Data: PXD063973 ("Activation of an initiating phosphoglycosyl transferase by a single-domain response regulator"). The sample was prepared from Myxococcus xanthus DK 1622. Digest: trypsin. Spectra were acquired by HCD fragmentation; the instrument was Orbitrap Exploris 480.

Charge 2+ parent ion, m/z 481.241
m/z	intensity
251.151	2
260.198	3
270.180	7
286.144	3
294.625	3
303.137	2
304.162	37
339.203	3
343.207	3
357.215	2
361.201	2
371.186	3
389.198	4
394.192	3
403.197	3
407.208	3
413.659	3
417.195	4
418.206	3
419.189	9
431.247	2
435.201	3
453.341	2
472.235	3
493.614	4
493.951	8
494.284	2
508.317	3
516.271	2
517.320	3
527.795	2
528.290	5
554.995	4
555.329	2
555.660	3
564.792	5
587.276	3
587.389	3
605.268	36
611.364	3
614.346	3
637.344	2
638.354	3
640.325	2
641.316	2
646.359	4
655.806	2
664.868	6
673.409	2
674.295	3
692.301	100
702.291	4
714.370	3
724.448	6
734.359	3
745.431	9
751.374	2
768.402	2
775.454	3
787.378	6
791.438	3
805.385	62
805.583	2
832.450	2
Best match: GVLSWDER
Confidence in the match: very strong
Alternatives: none found
PTMs: none
Chemical formula: C42H64N12O14
Theoretical neutral mass: 960.4665 Da
Explained intensity: 64%
Backbone bonds with an ion: 5 of 7
From protein: histidine kinase (MXAN_2785, Q1D8M1)
Position in protein: 449-456
Precursor neutral mass: 960.467 Da
Fragment ions:
| m/z | ion |
|---|---|
| 304.162 | y2 |
| 419.189 | y3 |
| 605.268 | y4 |
| 303.137 | y4 2+ |
| 692.301 | y5 |
| 805.385 | y6 |
| 403.197 | y6 2+ |
| 270.180 | b3 |
| 357.215 | b4 |
| 294.625 | y4-NH3 2+ |
| 674.295 | y5-H2O |
| 787.378 | y6-H2O |
| 394.192 | y6-H2O 2+ |
| 339.203 | b4-H2O |
| 472.235 | precursor-H2O 2+ |